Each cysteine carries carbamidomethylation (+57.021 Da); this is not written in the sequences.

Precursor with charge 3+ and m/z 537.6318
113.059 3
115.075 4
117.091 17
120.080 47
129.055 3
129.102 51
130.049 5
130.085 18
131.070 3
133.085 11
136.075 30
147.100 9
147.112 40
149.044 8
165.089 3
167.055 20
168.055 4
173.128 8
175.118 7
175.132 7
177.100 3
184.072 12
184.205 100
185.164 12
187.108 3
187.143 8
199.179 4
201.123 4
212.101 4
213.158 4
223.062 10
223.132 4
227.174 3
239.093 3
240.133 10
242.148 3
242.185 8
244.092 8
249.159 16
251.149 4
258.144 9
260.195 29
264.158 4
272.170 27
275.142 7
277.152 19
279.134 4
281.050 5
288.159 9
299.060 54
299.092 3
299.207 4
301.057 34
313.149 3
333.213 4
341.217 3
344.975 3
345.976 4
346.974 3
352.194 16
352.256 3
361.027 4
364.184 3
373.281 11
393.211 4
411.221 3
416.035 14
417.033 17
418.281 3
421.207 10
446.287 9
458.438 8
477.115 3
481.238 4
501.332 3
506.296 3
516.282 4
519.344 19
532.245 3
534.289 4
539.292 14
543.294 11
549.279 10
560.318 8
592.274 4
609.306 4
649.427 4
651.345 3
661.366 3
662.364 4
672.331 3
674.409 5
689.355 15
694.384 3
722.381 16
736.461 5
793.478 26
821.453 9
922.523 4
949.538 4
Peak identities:
- 120.080: imm. F
- 129.102: y1-H2O+
- 130.085: y1-NH3+
- 136.075: imm. Y
- 147.112: y1+
- 187.143: y3++
- 240.133: int GSL-H2O
- 242.185: b2+
- 258.144: int GSL
- 260.195: y2+
- 299.207: b3+
- 364.184: int SLY
- 373.281: y3+
- 421.207: int GSLY
- 543.294: b5-NH3+
- 560.318: b5+
- 649.427: y5+
- 661.366: a6+
- 672.331: b6-NH3+
- 689.355: b6+
- 736.461: y6+
- 793.478: y7+
- 922.523: y8+
Top candidate: KLGFNEEGSLYILK - 99%
Mods: none
Mass error: +1.2 ppm
Matched intensity: 34%
Observed mass: 1609.874 Da

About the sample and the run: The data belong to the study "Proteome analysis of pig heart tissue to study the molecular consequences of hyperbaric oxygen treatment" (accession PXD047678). The sample was obtained from Sus scrofa domesticus. Experimental condition: material: heart tissue (left ventricle); treatment: control (normobaric ventilation); extract: Triton X-100 soluble supernatant. Cleaved with trypsin. The spectra come from Q Exactive, and fragmentation was by HCD.